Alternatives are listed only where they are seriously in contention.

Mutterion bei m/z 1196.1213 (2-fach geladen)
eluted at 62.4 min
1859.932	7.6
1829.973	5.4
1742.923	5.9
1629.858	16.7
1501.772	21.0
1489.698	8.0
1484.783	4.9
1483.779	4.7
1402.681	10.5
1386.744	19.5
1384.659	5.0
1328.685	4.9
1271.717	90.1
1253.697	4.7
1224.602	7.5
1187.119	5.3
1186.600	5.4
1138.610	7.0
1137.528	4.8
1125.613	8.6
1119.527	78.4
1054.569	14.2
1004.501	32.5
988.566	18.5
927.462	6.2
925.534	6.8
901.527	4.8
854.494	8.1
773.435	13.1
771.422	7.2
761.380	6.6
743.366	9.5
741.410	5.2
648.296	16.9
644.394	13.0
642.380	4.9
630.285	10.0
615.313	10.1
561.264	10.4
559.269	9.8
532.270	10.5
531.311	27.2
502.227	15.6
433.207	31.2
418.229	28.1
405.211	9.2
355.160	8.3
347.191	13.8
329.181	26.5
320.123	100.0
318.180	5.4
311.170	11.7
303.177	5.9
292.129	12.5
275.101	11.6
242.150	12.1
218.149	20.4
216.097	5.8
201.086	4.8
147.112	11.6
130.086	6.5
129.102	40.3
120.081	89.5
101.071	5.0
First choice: N(+0.98)GFIQSLKDDPSVSKEILAEAK as its M+1 isotope (high)
Chemical formula: C105H172N26O37 | Calculated monoisotopic mass: 2389.2377 Da | Explained intensity: 82% | Backbone bonds with an ion: 17 of 21 | Protein's organism: Staphylococcus aureus | Residues the ladder does not order: N1-F3, P11-V13
Peak annotations:
147.112 y1
218.149 y2
347.191 y3
418.229 y4
531.311 y5
644.394 y6
773.435 y7
901.527 y8
988.566 y9
1271.717 y12
1386.744 y13
1501.772 y14
1629.858 y15
1829.973 y17
320.123 b3
433.207 b4
561.264 b5
648.296 b6
761.380 b7
1004.501 b9
1119.527 b10
1402.681 b13
1489.698 b14
1859.932 b17
129.102 y1-H2O
130.086 y1-NH3
329.181 y3-H2O
1253.697 y12-H2O
630.285 b6-H2O
743.366 b7-H2O
1384.659 b13-H2O
292.129 a3
405.211 a4
1187.119 precursor-NH3(2+)
201.086 int. AE
216.097 int. QS
242.150 int. IQ
318.180 int. GFI
101.071 Q immonium
120.081 F immonium

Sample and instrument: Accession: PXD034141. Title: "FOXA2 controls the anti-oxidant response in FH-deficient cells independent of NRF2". Organism: Mus musculus. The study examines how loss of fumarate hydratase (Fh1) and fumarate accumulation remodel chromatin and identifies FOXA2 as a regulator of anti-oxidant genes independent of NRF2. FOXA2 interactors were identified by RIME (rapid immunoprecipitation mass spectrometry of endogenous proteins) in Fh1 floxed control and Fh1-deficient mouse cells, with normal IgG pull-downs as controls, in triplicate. Recorded for this sample: strain: Fh1fl/fl cell line; material: cells; genotype: wild type (Fh1 floxed); time: 48 hours culture; extract: RIME immunoprecipitation, on-bead tryptic digest. Proteins were cut into peptides with trypsin. Setup: Q Exactive HF, HCD.